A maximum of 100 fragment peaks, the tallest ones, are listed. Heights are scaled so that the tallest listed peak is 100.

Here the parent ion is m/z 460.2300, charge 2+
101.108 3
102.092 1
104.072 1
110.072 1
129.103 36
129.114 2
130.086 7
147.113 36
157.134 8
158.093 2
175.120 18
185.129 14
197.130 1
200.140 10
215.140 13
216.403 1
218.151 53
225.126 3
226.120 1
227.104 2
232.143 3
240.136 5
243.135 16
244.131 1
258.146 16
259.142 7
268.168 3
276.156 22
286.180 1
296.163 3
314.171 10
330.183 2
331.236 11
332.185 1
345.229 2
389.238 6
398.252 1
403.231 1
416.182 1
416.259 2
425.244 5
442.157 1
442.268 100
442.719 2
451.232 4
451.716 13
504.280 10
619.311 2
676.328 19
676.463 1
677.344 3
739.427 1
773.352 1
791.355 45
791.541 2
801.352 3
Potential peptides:
  KDGDTVER	0.99
Modifications: none; Chemical formula: C36H62N12O16; Monoisotopic mass: 918.4407 Da; Bonds covered: 6 of 7; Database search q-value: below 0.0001; Protein match: Phosphate-specific transport system accessory protein PhoU (phoU, Q72D45); Residues whose order the peaks leave open: V6-E7
Identified fragments: 101.108 [a1+] | 129.114 [immonium R] | 158.093 [y1-NH3+] | 175.120 [y1+] | 226.120 [b2-H2O+] | 227.104 [b2-NH3+] | 244.131 [b2+] | 403.231 [y3+] | 416.182 [b4+] | 451.716 [precursor-NH3++] | 504.280 [y4+] | 619.311 [y5+] | 676.328 [y6+] | 773.352 [y7-H2O+] | 791.355 [y7+]

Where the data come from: The study's record names Nitratidesulfovibrio vulgaris str. Hildenborough and Methanococcus maripaludis S2. Proteolytic enzyme: trypsin. Instrument and fragmentation method: Orbitrap Exploris 480, HCD.